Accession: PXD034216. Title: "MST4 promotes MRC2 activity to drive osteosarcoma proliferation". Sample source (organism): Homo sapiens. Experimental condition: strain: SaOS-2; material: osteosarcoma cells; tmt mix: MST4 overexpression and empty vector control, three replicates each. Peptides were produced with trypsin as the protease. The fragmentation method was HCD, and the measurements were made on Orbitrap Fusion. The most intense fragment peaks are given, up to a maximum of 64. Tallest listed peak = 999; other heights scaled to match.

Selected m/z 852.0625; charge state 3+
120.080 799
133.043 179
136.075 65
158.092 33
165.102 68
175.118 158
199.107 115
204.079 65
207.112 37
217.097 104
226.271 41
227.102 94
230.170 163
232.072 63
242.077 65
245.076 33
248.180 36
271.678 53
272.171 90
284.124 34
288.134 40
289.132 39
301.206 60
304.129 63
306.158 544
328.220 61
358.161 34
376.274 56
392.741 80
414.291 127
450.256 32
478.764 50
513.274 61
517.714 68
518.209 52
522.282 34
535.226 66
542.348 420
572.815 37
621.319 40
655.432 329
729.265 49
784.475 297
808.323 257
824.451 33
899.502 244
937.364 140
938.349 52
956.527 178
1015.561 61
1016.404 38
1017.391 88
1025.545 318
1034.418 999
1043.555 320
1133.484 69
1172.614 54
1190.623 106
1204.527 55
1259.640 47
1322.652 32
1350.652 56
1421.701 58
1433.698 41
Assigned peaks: 175.118 = y1, 306.158 = y2, 535.226 = y4, 808.323 = y7, 937.364 = y8, 1034.418 = y9, 517.714 = y9++, 1133.484 = y10, 1204.527 = y11, 301.206 = b1, 414.291 = b2, 542.348 = b3, 655.432 = b4, 784.475 = b5, 899.502 = b6, 956.527 = b7, 1043.555 = b8, 1190.623 = b9, 1350.652 = b10, 1421.701 = b11, 158.092 = y1-NH3, 289.132 = y2-NH3, 1016.404 = y9-H2O, 1017.391 = y9-NH3, 1025.545 = b8-H2O, 1172.614 = b9-H2O, 1015.561 = a8, 1322.652 = a10, 199.107 = PE-CO internal, 227.102 = PE internal, 245.076 = ED internal, 284.124 = PEG internal, 358.161 = LED internal, 120.080 = F immonium, 133.043 = C(cam) immonium, 230.170 = whole tag
Proposed peptide: [TMT6plex]-ALQLEDGSFC[Carbamidomethyl]AVPEGSENDMR (firm, 99%)
Modified residues: a TMT 6/10/11-plex tag on the N-terminus and carbamidomethylation on C10; Chemical formula: C103[13C]4H169N28[15N]O39S2; Error: -0.8 ppm; Share of listed intensity explained: 82%; Bonds covered: 17 of 20; Protein: Geranylgeranyl transferase type-1 subunit beta (PGGT1B, P53609); Precursor neutral mass: 2553.166 Da